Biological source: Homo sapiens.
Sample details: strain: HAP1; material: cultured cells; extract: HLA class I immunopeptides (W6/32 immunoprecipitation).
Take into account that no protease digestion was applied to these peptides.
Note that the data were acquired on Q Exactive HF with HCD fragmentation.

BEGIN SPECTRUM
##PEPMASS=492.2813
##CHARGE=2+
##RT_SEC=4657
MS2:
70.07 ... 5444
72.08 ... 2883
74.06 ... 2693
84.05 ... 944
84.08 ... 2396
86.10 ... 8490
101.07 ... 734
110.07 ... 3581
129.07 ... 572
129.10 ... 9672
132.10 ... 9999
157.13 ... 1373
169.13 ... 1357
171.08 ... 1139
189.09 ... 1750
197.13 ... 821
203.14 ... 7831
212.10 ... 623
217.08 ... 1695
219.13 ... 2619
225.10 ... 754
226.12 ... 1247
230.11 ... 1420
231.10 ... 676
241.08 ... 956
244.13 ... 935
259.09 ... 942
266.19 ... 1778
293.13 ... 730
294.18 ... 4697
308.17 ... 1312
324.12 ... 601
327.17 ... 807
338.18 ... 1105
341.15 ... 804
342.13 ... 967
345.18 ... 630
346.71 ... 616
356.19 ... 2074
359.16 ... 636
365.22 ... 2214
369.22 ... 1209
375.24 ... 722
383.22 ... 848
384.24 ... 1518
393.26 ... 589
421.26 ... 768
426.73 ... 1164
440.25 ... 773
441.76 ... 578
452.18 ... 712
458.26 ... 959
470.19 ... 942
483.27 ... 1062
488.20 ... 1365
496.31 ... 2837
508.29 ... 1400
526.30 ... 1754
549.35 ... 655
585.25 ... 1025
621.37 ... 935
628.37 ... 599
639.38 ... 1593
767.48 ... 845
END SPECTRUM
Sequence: TDKLGLHSL, high
Formula: C43H74N12O14
Calculated mass: 982.5447 Da
Error: +3.4 ppm
Explained intensity: 48%
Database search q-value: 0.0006
Order not fixed by the main ion series: G5-L6
Peak annotations:
74.06  a1
84.08  Imm-K-17
86.10  Imm-L/I
110.07  Imm-H
132.10  y1
189.09  a2
217.08  b2
219.13  y2
225.10  int HS
244.13  int DK
308.17  int GLH
327.17  b3-18
338.18  y3-18
345.18  b3
356.19  y3
375.24  y7-18^2+
383.22  b7^2+
384.24  y7^2+
421.26  int LGLH
426.73  b8^2+
440.25  b4-18
441.76  y8^2+
458.26  b4
483.27  p-18^2+
508.29  y5-18
526.30  y5
621.37  y6-18
628.37  b6
639.38  y6
767.48  y7